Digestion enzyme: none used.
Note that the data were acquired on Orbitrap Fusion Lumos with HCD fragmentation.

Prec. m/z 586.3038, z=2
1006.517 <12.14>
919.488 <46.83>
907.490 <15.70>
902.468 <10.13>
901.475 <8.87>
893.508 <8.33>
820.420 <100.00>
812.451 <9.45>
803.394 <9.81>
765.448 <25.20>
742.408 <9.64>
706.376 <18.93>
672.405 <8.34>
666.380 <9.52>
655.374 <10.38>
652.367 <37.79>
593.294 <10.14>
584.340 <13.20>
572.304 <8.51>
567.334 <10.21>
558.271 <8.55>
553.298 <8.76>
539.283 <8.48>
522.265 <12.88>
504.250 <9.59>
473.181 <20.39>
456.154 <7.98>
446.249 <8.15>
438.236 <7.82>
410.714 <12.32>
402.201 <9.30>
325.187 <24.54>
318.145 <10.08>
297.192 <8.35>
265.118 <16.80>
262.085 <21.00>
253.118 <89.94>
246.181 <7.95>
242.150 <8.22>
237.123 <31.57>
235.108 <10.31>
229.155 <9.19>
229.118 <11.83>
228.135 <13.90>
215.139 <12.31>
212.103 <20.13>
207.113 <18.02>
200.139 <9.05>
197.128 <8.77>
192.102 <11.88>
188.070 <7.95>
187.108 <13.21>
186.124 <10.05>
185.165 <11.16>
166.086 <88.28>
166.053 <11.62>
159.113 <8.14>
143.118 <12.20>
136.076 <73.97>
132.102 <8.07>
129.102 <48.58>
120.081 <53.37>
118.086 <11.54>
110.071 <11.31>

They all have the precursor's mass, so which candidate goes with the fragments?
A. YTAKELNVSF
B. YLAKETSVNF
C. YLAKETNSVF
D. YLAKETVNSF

A
Matched b and y ion counts: 10 for A, 3 for B, 5 for C and 5 for D.

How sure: high, 99%
Fragment matches: 120.08 is imm. F | 136.08 is imm. Y | 159.11 is int(VS-CO) | 166.09 is y_1 | 187.11 is int(VS) | 200.14 is int(AK) | 228.14 is int(LN) | 235.11 is y_2-H2O | 237.12 is a_2 | 253.12 is y_2 | 265.12 is b_2 | 318.15 is b_3-H2O | 402.20 is b_7-NH3++ | 410.71 is b_7++ | 593.29 is b_5 | 706.38 is b_6 | 803.39 is b_7-NH3 | 820.42 is b_7 | 901.48 is b_8-H2O | 902.47 is b_8-NH3 | 907.49 is y_8 | 919.49 is b_8 | 1006.52 is b_9